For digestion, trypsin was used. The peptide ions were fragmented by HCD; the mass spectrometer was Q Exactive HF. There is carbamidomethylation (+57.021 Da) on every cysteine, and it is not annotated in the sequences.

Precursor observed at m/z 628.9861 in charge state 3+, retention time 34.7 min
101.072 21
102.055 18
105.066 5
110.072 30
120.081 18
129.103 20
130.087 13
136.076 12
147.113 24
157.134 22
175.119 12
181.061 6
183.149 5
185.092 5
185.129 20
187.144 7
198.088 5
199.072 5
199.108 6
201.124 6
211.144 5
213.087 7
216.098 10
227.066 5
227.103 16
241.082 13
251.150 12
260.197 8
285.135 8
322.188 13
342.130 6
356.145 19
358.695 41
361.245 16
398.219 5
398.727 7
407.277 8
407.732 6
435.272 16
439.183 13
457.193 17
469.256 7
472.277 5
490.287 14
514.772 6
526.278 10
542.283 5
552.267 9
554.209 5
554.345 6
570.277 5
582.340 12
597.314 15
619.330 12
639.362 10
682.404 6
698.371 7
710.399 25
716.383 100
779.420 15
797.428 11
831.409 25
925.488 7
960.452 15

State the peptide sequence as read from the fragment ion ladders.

With a charge of 3+, the precursor at m/z 628.9861 amounts to 1883.936 Da as a neutral molecule.

y series, read from the C-terminus, starting from water plus a proton (19.018):
y1 147.113: +128.095 = K
y2 260.197: +113.084 = L/I
y3 361.245: +101.048 = T
y4 490.287: +129.042 = E
y5 619.330: +129.043 = E
y6 716.383: +97.053 = P
y7 831.409: +115.026 = D
y8 960.452: +129.043 = E
Subtract the last y ion from the whole peptide (MH+): 924.49 = a stretch that the mass alone does not identify

We read the b series from the N-terminus, starting from a proton (1.007):
b2 185.129: +184.122 = possibly A + L/I
b4 435.272: +250.143 = possibly H + L/I
b5 582.340: +147.068 = F
b6 639.362: +57.022 = G
b7 710.399: +71.037 = A
b8 797.428: +87.029 = S
b9 925.488: +128.060 = Q

These steps get as far as [184.122][250.143]FGASQEDPEETLK, leaving the gaps open. Mass does not tell L from I, so L stands for either.

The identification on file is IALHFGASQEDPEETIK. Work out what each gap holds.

The gap of 184.122 is IA, calculated 184.121.
The gap of 250.143 is LH, calculated 250.143.
Whole peptide: calculated 1883.927 Da, measured 1883.936.

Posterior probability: 0.99
Fragment assignments: 101.072 imm Q | 102.055 imm E | 110.072 imm H | 120.081 imm F | 129.103 y1-H2O | 130.087 y1-NH3 | 147.113 y1 | 157.134 a2 | 185.092 DP-CO internal | 185.129 b2 | 198.088 SQ-H2O internal | 199.108 PE-CO internal | 213.087 DP internal | 216.098 SQ internal | 227.103 PE internal | 251.150 LH internal | 260.197 y2 | 285.135 HF internal | 322.188 ALH internal | 342.130 EDP internal | 356.145 PEE internal | 358.695 y6^2 | 361.245 y3 | 398.219 LHF internal | 407.277 a4 | 435.272 b4 | 457.193 PEET internal | 469.256 ALHF internal | 472.277 y4-H2O | 490.287 y4 | 554.345 a5 | 570.277 PEETI internal | 582.340 b5 | 619.330 y5 | 639.362 b6 | 682.404 a7 | 698.371 y6-H2O | 710.399 b7 | 716.383 y6 | 779.420 b8-H2O | 797.428 b8 | 831.409 y7 | 925.488 b9 | 960.452 y8